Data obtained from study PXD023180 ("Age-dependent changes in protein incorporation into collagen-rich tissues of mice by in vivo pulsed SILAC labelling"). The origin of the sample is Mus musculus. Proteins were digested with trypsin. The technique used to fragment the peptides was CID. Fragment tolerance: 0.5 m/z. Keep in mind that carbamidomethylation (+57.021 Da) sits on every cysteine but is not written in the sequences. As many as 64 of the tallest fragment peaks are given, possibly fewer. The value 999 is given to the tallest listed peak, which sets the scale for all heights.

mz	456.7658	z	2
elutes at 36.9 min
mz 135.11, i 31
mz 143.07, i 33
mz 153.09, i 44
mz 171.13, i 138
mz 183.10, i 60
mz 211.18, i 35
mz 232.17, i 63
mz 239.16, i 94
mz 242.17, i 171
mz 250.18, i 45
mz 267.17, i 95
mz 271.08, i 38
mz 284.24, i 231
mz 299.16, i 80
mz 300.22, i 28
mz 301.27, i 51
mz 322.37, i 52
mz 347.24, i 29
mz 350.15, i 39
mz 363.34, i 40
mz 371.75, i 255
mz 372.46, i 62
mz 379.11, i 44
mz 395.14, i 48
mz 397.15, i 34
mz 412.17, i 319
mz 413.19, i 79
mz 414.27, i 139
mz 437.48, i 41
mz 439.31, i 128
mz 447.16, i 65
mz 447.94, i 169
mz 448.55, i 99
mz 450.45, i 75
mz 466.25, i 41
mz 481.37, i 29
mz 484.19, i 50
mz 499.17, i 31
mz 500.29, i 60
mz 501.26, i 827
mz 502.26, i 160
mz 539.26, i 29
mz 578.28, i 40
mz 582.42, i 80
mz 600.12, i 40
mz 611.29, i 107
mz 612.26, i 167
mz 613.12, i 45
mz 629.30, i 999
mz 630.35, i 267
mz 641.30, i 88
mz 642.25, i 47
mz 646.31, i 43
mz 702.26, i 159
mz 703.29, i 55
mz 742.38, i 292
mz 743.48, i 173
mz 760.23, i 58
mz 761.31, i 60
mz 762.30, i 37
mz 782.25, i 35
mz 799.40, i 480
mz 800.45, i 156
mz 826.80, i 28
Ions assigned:
267.17: y2
414.27: y3
501.26: y4
629.30: y5
371.75: y6++
799.40: y7
171.13: b2
284.24: b3
412.17: b4
646.31: b6
135.11: y1-H2O
250.18: y2-NH3
484.19: y4-NH3
242.17: y4-H2O++
611.29: y5-H2O
612.26: y5-NH3
395.14: b4-NH3
143.07: a2
742.38: y6 or b7-H2O
447.94: p-H2O++
413.19: b4 iso1
502.26: y4 iso1
613.12: y5-NH3 iso1
630.35: y5 iso1
800.45: y7 iso1
Call: LGIQSFNK(+6.02) 99%
Molecular formula: C35[13C]6H67N11O12 | Monoisotopic mass: 911.5172 Da | Backbone bonds with an ion: 6 of 7 | Protein match: Hematopoietic progenitor cell antigen CD34 (Cd34, Q64314) | Organism: Mus musculus | Measured neutral mass: 911.517 Da | Stretches of unproven order: N7-K8